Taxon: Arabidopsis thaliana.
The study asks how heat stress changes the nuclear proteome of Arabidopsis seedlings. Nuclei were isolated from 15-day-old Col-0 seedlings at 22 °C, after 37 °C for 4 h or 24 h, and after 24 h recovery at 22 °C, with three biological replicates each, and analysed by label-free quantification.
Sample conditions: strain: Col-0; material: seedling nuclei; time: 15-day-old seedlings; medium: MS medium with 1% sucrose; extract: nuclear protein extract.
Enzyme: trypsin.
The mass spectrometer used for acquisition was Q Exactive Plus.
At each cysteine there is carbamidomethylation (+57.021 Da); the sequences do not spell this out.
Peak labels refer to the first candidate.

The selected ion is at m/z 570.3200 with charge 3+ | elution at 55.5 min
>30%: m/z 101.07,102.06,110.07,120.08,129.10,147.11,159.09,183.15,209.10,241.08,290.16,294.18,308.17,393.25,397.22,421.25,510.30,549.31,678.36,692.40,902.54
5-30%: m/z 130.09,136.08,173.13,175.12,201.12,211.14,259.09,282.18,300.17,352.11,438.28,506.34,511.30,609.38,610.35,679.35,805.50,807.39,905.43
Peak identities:
| m/z | ion |
|---|---|
| 101.07 | immonium Q |
| 102.06 | immonium E |
| 110.07 | immonium H |
| 120.08 | immonium F |
| 129.10 | y1-H2O |
| 130.09 | y1-NH3 |
| 147.11 | y1 |
| 159.09 | immonium W |
| 183.15 | PL-CO internal |
| 209.10 | b2 |
| 211.14 | PL internal |
| 241.08 | EE-H2O internal |
| 259.09 | EE internal |
| 290.16 | b3-H2O |
| 294.18 | y2 |
| 300.17 | LW internal |
| 308.17 | b3 |
| 393.25 | y3 |
| 421.25 | b4 |
| 506.34 | y4 |
| 510.30 | PLWI internal |
| 549.31 | b5 |
| 678.36 | b6 |
| 692.40 | y5 |
| 805.50 | y6 |
| 807.39 | b7 |
| 902.54 | y7 |
Candidate: HAVIQEEPLWIVFK
How sure: very strong, 99%
Other contenders: none
Calculated monoisotopic mass: 1707.9348 Da; Error: +2.0 ppm; Explained intensity: 82%; Bond coverage: 12 of 13; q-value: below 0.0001; Neutral mass: 1707.938 Da